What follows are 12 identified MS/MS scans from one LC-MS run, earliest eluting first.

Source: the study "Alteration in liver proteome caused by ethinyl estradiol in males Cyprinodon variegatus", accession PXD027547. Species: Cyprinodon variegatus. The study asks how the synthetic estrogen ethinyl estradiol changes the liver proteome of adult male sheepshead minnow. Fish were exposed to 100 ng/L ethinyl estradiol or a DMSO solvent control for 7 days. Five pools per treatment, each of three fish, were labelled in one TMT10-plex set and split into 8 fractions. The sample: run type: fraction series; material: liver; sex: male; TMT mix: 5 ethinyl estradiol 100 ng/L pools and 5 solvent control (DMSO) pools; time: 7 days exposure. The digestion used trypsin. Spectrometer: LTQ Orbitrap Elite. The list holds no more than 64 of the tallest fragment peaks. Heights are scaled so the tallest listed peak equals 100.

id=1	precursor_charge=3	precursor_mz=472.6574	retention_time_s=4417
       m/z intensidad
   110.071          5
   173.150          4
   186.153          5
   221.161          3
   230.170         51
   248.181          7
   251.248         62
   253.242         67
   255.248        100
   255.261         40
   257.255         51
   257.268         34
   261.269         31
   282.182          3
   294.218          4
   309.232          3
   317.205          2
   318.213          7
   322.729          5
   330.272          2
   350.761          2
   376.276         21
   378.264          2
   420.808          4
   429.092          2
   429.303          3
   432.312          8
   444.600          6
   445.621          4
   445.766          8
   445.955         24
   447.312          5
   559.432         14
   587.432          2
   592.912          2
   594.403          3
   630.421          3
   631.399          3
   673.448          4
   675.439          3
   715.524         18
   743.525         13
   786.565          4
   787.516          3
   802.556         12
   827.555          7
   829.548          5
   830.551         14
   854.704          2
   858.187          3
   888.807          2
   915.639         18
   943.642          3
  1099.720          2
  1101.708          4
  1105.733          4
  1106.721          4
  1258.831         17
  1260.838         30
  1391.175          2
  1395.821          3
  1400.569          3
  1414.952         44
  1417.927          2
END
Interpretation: [TMT6plex]-K[TMT6plex]GVSLPK[TMT6plex]
Assignment confidence: 0.90
Could also be: none
Theoretical neutral mass: 1414.9480 Da | Intensity explained: 22% | Cleavages seen: 6 of 6 | Protein match: Nucleophosmin 1a (A0A3Q2GFJ3)
Annotated peaks: 230.17: tag ion, 294.22: b_1(2+), 322.73: b_2(2+), 376.28: y_1, 559.43: a_1, 587.43: b_1, 673.45: y_4, 715.52: a_3, 743.53: b_3, 802.56: a_4, 829.55: y_6, 830.55: b_4, 915.64: a_5, 943.64: b_5

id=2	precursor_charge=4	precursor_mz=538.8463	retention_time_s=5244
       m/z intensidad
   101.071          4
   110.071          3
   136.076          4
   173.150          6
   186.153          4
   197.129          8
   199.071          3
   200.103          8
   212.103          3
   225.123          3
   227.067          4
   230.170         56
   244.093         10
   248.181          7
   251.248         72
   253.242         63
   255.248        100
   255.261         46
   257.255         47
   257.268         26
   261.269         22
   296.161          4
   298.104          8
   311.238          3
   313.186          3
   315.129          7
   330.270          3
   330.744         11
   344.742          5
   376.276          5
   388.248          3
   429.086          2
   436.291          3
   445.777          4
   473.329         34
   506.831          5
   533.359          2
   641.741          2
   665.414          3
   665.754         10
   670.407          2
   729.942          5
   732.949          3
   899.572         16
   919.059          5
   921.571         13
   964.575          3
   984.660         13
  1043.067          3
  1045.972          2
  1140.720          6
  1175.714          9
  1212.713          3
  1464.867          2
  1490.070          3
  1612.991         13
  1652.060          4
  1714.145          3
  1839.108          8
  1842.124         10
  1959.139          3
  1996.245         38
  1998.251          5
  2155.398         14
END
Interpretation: [TMT6plex]-TK[TMT6plex]PNIYFK[TMT6plex]PK[TMT6plex]
Assignment confidence: 0.90
Could also be: none
Theoretical neutral mass: 2151.3591 Da | Intensity explained: 18% | Cleavages seen: 6 of 9
Annotated peaks: 136.08: immonium Y, 230.17: tag ion, 344.74: b_2(2+), 376.28: y_1, 473.33: y_2, 506.83: b_5(2+), 732.95: y_8(2+), 899.57: b_4, 1140.72: y_5, 1175.71: b_6

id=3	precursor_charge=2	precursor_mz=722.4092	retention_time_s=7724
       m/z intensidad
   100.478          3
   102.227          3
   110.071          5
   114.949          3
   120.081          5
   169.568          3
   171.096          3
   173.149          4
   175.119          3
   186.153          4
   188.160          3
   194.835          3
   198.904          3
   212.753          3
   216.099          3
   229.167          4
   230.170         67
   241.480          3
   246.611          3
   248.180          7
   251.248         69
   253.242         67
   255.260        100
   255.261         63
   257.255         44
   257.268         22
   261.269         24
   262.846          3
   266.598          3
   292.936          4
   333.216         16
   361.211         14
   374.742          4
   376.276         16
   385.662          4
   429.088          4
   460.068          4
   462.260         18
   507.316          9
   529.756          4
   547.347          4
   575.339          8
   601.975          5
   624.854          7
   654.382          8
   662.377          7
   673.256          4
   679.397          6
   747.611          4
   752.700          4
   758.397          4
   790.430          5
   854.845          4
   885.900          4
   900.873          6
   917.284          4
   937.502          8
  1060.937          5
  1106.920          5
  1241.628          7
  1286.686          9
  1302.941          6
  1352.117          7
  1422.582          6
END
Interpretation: [TMT6plex]-MTISQFMK[TMT6plex]
Assignment confidence: 0.99
Could also be: none
Theoretical neutral mass: 1442.8031 Da | Intensity explained: 24% | Cleavages seen: 7 of 7 | Protein match: non-specific serine/threonine protein kinase (A0A3Q2CGH2)
Annotated peaks: 120.08: immonium F, 230.17: tag ion, 333.22: a_1, 361.21: b_1, 376.28: y_1, 462.26: b_2, 507.32: y_2, 547.35: a_3, 575.34: b_3, 654.38: y_3, 662.38: b_4, 790.43: b_5, 937.50: b_6

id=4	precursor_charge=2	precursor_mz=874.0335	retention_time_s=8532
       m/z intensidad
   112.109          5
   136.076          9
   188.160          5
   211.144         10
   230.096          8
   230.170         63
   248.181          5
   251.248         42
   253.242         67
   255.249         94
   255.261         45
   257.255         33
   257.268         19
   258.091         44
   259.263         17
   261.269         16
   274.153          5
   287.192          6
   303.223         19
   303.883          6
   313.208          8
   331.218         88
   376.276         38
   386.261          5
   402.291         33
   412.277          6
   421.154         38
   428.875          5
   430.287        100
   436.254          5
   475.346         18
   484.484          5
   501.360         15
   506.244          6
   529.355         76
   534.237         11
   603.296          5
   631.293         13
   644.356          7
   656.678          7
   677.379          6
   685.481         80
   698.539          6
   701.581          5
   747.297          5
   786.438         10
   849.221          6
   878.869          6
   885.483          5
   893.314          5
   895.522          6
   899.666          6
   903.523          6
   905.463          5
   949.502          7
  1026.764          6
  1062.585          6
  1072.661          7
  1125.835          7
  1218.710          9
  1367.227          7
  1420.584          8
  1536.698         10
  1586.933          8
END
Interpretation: [TMT6plex]-TVVPC[Carbamidomethyl]YLPIVK[TMT6plex]
Assignment confidence: 0.99
Could also be: none
Theoretical neutral mass: 1746.0519 Da | Intensity explained: 57% | Cleavages seen: 8 of 10 | Protein match: Oxygen-dependent coproporphyrinogen-III oxidase, mitochondrial (A0A3Q2EG19)
Annotated peaks: 136.08: immonium Y, 211.14: internal-LP, 230.10: internal-PC[Carbamidomethyl]-CO, 230.17: tag ion, 258.09: internal-PC[Carbamidomethyl], 303.22: a_1, 331.22: b_1, 376.28: y_1, 402.29: a_2, 412.28: b_2-H2O, 421.15: internal-PC[Carbamidomethyl]Y, 430.29: b_2, 475.35: y_2, 501.36: a_3, 529.36: b_3, 534.24: internal-PC[Carbamidomethyl]YL, 631.29: internal-PC[Carbamidomethyl]YLP, 685.48: y_4, 786.44: b_5, 949.50: b_6, 1062.59: b_7, 1218.71: y_8

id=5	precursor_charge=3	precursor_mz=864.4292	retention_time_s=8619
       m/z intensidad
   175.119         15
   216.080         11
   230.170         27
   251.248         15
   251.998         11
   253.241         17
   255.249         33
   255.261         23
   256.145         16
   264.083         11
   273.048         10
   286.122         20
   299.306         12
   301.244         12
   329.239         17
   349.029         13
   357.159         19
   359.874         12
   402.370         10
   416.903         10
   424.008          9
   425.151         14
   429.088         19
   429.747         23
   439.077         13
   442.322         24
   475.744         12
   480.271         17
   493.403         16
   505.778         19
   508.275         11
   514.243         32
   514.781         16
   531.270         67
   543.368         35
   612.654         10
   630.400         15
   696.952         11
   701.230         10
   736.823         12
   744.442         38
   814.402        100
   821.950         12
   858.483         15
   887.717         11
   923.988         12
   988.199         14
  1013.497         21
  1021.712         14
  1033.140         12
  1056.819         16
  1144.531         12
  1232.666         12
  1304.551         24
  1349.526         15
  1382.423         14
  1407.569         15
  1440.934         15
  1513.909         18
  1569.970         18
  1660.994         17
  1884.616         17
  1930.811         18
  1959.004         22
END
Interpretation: [TMT6plex]-VLTSNNTSGALC[Carbamidomethyl]MAQPWPGMAR
Assignment confidence: 0.99
Could also be: none
Theoretical neutral mass: 2590.2657 Da | Intensity explained: 42% | Cleavages seen: 12 of 21
Annotated peaks: 175.12: y_1, 230.17: tag ion, 286.12: internal-PGM, 301.24: a_1, 329.24: b_1, 357.16: internal-PGMA, 442.32: b_2, 514.24: y_5-NH3, 531.27: y_5, 543.37: b_3, 630.40: b_4, 744.44: b_5, 814.40: y_7, 858.48: b_6, 1013.50: y_9, 1144.53: y_10, 1304.55: y_11

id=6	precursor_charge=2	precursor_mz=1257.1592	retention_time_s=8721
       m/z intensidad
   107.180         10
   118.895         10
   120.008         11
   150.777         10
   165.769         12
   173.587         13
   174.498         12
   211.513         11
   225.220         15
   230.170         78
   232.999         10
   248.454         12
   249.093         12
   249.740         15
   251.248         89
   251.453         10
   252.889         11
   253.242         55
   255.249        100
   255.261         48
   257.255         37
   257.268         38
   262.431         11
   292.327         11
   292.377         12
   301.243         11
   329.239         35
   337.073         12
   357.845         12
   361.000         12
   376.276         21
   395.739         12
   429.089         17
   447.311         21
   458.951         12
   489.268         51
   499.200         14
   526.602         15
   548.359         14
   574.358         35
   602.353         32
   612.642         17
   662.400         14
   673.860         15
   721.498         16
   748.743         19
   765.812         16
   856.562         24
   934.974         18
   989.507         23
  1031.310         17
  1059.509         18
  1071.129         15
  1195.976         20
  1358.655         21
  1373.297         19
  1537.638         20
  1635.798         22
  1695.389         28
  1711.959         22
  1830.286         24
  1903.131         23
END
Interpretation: [TMT6plex]-VC[Carbamidomethyl]LLGC[Carbamidomethyl]GVC[Carbamidomethyl]TGFGAAVNTAK[TMT6plex]
Assignment confidence: 0.90
Could also be: none
Theoretical neutral mass: 2512.3006 Da | Intensity explained: 24% | Cleavages seen: 8 of 19
Annotated peaks: 230.17: tag ion, 301.24: a_1, 329.24: b_1, 376.28: y_1, 447.31: y_2, 489.27: b_2, 548.36: y_3, 574.36: a_3, 602.35: b_3, 662.40: y_4, 989.51: b_7

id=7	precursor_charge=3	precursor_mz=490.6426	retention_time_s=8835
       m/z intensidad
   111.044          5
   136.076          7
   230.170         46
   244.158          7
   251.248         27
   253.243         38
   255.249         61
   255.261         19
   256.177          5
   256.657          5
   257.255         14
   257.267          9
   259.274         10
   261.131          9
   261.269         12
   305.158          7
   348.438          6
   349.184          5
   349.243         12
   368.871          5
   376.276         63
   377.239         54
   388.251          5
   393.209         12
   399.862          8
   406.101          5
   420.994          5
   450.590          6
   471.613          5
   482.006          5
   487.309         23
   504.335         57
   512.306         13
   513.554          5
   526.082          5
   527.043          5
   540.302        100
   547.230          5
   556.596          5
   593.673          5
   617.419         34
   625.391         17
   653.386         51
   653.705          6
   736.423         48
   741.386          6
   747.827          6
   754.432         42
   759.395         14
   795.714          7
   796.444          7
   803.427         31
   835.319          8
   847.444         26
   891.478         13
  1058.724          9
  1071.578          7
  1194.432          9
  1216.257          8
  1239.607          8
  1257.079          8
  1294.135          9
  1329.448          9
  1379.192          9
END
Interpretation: [TMT6plex]-FYLTVLQK[TMT6plex]
Assignment confidence: 0.99
Could also be: none
Theoretical neutral mass: 1468.9059 Da | Intensity explained: 52% | Cleavages seen: 7 of 7 | Protein match: Xanthine dehydrogenase/oxidase (A0A3Q2CXN6)
Annotated peaks: 136.08: immonium Y, 230.17: tag ion, 244.16: y_2-NH3(2+), 349.24: a_1, 376.28: y_1, 377.24: b_1, 487.31: y_2-NH3, 504.34: y_2, 512.31: a_2, 540.30: b_2, 617.42: y_3, 625.39: a_3, 653.39: b_3, 736.42: b_4-H2O, 754.43: b_4

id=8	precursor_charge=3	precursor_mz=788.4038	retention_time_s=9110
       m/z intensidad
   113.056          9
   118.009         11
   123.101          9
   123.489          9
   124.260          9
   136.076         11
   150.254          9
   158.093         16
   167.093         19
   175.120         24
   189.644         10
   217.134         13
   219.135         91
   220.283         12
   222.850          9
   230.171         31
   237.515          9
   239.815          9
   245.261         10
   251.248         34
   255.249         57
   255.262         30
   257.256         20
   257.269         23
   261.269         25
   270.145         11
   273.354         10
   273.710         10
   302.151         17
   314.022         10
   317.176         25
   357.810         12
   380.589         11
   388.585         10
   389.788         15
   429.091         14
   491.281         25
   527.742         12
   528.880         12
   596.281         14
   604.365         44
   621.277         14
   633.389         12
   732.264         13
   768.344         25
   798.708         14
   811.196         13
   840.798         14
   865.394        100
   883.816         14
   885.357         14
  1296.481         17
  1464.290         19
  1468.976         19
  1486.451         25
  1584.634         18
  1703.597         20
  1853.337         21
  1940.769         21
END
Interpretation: [TMT6plex]-FNLWGGSLSLGHPFGATGC[Carbamidomethyl]R
Assignment confidence: 0.90
Could also be: none
Theoretical neutral mass: 2362.1844 Da | Intensity explained: 26% | Cleavages seen: 6 of 19
Annotated peaks: 158.09: y_1-NH3, 175.12: y_1, 230.17: tag ion, 302.15: internal-PFG, 491.28: b_2, 604.37: b_3, 621.28: y_6, 768.34: y_7, 865.39: y_8

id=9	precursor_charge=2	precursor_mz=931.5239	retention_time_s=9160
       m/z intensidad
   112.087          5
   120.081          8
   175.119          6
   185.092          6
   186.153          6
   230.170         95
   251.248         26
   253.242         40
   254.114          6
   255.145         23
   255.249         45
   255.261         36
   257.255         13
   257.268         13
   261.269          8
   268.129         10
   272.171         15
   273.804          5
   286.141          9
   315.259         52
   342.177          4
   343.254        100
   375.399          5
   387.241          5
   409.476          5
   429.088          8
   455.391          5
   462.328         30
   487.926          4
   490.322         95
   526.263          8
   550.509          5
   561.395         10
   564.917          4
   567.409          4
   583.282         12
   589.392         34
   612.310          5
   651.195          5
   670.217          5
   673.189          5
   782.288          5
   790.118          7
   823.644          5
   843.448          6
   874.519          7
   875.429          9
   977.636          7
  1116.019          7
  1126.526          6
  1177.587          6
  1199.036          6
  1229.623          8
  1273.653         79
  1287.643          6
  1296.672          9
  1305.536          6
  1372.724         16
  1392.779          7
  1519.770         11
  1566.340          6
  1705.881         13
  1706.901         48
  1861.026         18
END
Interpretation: [TMT6plex]-LFVPSTIGAFGPSSPR
Assignment confidence: 0.90
Could also be: none
Theoretical neutral mass: 1861.0301 Da | Intensity explained: 58% | Cleavages seen: 7 of 15
Annotated peaks: 112.09: immonium R-NH3, 120.08: immonium F, 175.12: y_1, 185.09: internal-PS, 230.17: tag ion, 255.15: y_2-NH3, 268.13: internal-PST-H2O, 272.17: y_2, 286.14: internal-PST, 315.26: a_1, 342.18: y_3-NH3, 343.25: b_1, 462.33: a_2, 490.32: b_2, 526.26: y_5-NH3, 561.40: a_3, 583.28: y_6-NH3, 589.39: b_3, 874.52: b_6, 875.43: y_9, 1273.65: y_13, 1372.72: y_14

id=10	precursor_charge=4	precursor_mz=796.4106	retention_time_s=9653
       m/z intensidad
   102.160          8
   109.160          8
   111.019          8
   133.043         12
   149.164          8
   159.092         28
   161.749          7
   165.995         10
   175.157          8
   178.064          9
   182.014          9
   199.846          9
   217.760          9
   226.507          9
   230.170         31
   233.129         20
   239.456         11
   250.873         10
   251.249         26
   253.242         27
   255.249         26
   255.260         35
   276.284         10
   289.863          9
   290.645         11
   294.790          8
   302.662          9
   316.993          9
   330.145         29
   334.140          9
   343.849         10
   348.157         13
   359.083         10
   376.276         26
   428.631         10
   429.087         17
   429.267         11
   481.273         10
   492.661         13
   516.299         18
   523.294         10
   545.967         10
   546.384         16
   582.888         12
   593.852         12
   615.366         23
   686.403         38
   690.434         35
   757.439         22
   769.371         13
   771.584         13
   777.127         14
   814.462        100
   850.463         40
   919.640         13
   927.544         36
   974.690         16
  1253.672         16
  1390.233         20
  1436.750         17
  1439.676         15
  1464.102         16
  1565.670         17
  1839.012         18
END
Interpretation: [TMT6plex]-QASVAAGIPYSVPAWSC[Carbamidomethyl]QMVC[Carbamidomethyl]GSGLK[TMT6plex]
Assignment confidence: 0.90
Could also be: none
Theoretical neutral mass: 3181.6128 Da | Intensity explained: 43% | Cleavages seen: 11 of 25
Annotated peaks: 133.04: immonium C(cam), 159.09: immonium W, 230.17: tag ion, 330.15: internal-PYS-H2O, 348.16: internal-PYS, 376.28: y_1, 429.27: b_2, 516.30: b_3, 546.38: y_3, 615.37: b_4, 686.40: b_5, 690.43: y_5, 757.44: b_6, 814.46: b_7, 850.46: y_6, 927.54: b_8

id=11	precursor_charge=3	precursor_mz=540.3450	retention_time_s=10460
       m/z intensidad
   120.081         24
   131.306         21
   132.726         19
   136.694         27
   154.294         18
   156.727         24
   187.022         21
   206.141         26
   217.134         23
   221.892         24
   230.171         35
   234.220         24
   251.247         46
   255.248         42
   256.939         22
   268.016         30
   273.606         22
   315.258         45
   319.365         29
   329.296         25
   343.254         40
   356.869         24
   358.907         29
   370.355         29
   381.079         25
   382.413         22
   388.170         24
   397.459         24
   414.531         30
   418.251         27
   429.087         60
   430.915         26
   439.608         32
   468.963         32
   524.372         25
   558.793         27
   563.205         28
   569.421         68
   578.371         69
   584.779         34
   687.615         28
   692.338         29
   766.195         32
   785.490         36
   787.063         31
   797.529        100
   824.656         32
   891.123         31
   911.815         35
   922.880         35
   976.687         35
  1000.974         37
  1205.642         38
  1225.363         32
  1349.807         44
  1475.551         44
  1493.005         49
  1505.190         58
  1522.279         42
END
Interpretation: [TMT6plex]-ILILDPFTTK[TMT6plex]
Assignment confidence: 0.90
Could also be: none
Theoretical neutral mass: 1618.0111 Da | Intensity explained: 19% | Cleavages seen: 4 of 9 | Protein match: Syntaxin binding protein 3 (A0A3Q2E4Y2)
Annotated peaks: 120.08: immonium F, 230.17: tag ion, 315.26: a_1, 343.25: b_1, 569.42: b_3, 578.37: y_3, 797.53: b_5

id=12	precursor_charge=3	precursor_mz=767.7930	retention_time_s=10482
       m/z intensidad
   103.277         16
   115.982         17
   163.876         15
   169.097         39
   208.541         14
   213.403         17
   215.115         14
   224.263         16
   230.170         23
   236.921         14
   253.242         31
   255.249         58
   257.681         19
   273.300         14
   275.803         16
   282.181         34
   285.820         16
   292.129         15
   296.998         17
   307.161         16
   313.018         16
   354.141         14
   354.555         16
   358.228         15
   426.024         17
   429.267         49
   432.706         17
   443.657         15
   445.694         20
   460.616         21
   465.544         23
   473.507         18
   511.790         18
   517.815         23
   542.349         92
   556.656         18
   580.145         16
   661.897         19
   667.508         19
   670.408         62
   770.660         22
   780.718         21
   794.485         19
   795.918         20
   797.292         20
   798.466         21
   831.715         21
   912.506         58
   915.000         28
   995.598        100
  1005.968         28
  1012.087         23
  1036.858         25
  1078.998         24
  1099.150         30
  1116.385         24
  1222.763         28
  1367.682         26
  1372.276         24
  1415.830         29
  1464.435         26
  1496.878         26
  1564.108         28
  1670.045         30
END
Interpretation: [TMT6plex]-QAIQQNPALLPALLQQLGR
Assignment confidence: 0.90
Could also be: none
Theoretical neutral mass: 2300.3531 Da | Intensity explained: 29% | Cleavages seen: 7 of 18 | Protein match: UV excision repair protein RAD23 (A0A3Q2DCG1)
Annotated peaks: 215.12: y_2-NH3, 230.17: tag ion, 282.18: internal-PAL, 358.23: b_1, 429.27: b_2, 542.35: b_3, 670.41: b_4, 798.47: b_5, 912.51: b_6, 995.60: y_9